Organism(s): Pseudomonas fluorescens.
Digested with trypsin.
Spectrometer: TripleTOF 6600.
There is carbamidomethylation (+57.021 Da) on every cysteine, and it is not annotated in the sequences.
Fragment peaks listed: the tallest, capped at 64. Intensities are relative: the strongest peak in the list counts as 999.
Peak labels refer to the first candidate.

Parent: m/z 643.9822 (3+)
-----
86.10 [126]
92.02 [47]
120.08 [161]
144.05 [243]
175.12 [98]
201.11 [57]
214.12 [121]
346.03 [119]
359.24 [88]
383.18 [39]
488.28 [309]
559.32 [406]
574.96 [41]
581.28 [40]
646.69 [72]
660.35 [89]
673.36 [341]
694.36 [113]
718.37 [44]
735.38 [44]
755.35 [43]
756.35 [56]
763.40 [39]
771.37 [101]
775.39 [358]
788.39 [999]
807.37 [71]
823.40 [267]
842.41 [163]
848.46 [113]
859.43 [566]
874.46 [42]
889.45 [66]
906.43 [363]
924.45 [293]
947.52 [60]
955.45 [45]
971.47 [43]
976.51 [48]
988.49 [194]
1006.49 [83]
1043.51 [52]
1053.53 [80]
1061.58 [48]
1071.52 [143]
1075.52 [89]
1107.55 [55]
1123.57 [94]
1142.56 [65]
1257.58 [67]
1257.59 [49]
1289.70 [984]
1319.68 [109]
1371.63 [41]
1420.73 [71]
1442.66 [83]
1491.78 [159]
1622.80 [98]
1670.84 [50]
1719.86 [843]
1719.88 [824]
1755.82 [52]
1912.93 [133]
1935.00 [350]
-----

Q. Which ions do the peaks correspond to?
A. 86.10 L/I immonium; 120.08 F immonium; 175.12 y1; 359.24 y3; 488.28 y4; 559.32 y5; 581.28 b6; 673.36 y6; 694.36 b7; 771.37 y7-NH3; 788.39 y7; 823.40 b8; 842.41 y8-NH3; 859.43 y8; 906.43 b9-H2O; 924.45 b9; 988.49 y9-H2O; 1006.49 y9; 1071.52 b10; 1107.55 y10; 1142.56 b11; 1257.58 b12; 1371.63 b13; 1442.66 b14; 1755.82 b17

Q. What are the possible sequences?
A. VSAEHGIETFADNAEAIR, 99%

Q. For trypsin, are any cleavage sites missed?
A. None were missed.

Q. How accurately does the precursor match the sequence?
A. The computed m/z is 643.9815; the error is therefore +1.0 ppm.

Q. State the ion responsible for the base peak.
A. Assignment for m/z 788.39: y7, i.e. the last 7 residues (DNAEAIR), charge 1+.